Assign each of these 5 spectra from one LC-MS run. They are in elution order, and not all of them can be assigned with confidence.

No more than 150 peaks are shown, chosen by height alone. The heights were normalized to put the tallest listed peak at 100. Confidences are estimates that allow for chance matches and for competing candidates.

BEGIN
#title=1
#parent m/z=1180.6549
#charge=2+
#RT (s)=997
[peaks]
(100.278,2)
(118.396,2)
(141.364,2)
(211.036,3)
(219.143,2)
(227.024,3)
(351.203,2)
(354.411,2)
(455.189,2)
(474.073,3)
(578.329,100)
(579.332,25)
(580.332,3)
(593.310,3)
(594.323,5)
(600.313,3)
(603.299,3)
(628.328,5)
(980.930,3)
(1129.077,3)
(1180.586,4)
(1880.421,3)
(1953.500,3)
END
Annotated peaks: none
Shortlist: unidentified

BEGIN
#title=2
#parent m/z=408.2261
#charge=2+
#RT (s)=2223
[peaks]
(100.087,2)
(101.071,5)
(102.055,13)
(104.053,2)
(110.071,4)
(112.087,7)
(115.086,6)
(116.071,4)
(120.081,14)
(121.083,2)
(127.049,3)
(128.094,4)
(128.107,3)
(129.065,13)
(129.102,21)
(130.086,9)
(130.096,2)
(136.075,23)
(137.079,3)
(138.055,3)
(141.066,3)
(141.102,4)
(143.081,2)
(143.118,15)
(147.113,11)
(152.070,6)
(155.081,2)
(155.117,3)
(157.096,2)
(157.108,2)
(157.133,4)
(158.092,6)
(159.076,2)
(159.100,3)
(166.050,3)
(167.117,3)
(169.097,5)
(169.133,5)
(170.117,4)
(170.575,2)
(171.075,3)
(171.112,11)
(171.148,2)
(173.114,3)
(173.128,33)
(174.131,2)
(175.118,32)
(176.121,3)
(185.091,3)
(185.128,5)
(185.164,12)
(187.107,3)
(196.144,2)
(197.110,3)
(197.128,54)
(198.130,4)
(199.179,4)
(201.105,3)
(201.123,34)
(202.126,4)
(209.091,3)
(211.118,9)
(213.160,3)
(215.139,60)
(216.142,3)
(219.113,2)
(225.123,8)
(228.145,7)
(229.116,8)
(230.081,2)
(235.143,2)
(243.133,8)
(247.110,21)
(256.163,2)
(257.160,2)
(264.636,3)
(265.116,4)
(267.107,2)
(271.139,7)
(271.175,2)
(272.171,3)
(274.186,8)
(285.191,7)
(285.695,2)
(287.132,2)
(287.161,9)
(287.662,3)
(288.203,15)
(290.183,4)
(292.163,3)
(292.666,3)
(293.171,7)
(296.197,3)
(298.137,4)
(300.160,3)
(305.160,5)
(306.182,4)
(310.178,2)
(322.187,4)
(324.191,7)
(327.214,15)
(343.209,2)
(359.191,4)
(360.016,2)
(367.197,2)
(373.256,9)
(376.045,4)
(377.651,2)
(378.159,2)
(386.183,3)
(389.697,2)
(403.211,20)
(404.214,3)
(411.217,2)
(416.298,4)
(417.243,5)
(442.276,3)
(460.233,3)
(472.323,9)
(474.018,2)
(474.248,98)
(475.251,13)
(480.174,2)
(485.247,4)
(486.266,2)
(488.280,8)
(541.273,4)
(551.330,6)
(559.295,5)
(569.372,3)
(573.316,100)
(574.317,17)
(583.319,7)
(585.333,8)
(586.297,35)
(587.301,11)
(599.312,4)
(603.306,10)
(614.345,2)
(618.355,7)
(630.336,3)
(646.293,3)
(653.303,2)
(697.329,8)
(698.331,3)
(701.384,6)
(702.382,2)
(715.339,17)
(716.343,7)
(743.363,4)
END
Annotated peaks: none
Shortlist: no reliable match

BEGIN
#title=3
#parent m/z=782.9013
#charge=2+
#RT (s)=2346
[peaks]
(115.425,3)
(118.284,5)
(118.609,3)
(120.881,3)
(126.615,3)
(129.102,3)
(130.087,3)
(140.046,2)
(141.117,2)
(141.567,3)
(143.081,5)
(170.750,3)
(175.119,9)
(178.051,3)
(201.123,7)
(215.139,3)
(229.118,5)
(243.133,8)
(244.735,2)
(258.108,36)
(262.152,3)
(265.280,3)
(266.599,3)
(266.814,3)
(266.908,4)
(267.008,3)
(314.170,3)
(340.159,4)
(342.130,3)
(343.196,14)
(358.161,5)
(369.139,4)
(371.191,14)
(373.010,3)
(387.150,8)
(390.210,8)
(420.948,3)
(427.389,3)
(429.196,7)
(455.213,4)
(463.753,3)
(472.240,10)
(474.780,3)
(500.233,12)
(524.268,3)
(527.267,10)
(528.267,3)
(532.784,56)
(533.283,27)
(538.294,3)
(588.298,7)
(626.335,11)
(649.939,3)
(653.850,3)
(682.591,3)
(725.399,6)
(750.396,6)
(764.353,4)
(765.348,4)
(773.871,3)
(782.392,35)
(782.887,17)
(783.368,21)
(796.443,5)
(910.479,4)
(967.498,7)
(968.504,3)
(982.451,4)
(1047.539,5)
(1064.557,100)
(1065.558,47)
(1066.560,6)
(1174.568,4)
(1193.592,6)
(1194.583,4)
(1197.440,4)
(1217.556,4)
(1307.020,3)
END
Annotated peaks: none
Shortlist: no peptide assigned

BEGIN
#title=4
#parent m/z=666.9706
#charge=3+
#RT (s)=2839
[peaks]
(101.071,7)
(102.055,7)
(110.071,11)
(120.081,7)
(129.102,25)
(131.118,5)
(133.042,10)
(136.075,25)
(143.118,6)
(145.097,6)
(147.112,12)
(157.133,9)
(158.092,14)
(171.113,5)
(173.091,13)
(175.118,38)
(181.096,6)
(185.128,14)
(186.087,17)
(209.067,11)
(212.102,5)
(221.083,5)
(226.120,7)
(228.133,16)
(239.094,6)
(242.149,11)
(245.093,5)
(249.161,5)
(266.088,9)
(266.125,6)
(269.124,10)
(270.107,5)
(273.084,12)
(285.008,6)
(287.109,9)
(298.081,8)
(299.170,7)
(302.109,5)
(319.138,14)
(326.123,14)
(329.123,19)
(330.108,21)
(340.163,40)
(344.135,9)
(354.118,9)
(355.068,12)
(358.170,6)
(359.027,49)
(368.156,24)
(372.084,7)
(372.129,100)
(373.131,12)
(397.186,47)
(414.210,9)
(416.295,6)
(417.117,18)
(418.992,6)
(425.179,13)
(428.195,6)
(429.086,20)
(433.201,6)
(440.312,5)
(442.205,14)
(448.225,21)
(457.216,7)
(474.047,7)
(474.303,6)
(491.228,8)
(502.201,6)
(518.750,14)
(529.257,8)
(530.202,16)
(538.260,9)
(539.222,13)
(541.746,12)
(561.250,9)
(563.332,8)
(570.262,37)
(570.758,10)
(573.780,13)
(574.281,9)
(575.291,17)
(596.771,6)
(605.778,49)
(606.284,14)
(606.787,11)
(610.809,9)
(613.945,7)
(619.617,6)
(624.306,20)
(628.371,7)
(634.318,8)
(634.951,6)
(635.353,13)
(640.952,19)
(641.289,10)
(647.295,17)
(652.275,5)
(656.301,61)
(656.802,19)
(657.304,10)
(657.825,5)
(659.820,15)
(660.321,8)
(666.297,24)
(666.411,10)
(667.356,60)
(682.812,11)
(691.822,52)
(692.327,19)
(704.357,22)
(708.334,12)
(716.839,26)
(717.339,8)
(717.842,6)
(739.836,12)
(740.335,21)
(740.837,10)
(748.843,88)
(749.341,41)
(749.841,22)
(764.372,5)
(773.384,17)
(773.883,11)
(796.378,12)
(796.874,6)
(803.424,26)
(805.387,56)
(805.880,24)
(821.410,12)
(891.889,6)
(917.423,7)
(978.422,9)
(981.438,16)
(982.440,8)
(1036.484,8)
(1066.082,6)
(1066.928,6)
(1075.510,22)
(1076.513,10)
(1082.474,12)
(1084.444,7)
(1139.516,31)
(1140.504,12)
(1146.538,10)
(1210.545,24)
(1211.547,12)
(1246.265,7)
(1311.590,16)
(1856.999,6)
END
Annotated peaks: none
Shortlist: no confident match

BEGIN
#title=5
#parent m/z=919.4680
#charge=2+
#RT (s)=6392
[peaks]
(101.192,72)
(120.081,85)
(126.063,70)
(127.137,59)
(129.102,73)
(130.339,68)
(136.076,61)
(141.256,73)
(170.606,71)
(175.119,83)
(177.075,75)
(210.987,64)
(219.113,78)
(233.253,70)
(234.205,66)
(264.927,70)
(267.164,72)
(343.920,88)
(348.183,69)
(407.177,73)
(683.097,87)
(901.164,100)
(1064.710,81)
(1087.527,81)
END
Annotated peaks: none
Shortlist: unknown

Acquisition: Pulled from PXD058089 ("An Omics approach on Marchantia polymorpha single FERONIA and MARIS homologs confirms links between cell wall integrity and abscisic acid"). Source species: Marchantia polymorpha. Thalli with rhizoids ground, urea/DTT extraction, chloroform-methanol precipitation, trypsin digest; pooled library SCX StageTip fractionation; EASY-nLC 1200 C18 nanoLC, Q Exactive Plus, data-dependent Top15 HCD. Sample details: run type: fraction series; material: thallus with rhizoids; pooled conditions: Tak-1, Tak-2, Mpfer-1, Mpmri-1; extract: strong cation exchange fractionation; fraction: SCX fraction 7. Proteolysis was carried out with trypsin. These are HCD spectra acquired on Q Exactive Plus.